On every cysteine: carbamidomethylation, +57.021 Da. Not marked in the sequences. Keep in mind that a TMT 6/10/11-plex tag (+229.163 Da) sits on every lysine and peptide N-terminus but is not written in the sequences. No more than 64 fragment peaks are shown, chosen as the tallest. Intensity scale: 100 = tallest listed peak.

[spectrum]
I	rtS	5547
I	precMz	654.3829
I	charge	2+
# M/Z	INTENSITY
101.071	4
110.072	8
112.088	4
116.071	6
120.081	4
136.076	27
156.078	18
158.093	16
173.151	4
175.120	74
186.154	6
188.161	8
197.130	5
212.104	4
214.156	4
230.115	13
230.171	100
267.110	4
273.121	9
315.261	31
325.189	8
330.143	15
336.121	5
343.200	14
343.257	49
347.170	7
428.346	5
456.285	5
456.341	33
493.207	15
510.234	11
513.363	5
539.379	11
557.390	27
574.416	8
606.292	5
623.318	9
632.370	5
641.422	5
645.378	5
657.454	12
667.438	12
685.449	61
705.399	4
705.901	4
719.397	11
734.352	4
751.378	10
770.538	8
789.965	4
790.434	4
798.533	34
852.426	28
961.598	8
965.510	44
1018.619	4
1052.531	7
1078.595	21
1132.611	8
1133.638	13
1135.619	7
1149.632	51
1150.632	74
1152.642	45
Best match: LLTQLYGDR
Chance of being right: 85%
Alternative assignments: LITQLYGDR (15%)
I/L variants: identical fragment masses.
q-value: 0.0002
Precursor neutral mass: 1306.751 Da
Matched peaks for the leading candidate: 175.120: y1; 347.170: y3; 510.234: y4; 623.318: y5; 751.378: y6; 852.426: y7; 965.510: y8; 343.257: b1; 456.341: b2; 557.390: b3; 685.449: b4; 798.533: b5; 961.598: b6; 1018.619: b7; 1133.638: b8; 158.093: y1-NH3; 273.121: y2-NH3; 330.143: y3-NH3; 493.207: y4-NH3; 606.292: y5-NH3; 734.352: y6-NH3; 539.379: b3-H2O; 667.438: b4-H2O; 315.261: a1; 428.346: a2; 657.454: a4; 770.538: a5; 645.378: prec-H2O++; 212.104: internal TQ-H2O; 230.115: internal TQ; 325.189: internal LTQ-H2O; 336.121: internal YGD; 343.200: internal LTQ; 456.285: internal LTQL; 101.071: imm. Q; 112.088: imm. R-NH3; 136.076: imm. Y; 230.171: whole tag

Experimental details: Biological source: Desulfitobacterium hafniense DCB-2. Sample conditions: strain: DCB-2; material: cells; extract: OFF-Gel peptide fraction; fraction: 02. The proteins had been digested by trypsin. Mass spectrometer Orbitrap Fusion Lumos, fragmentation HCD.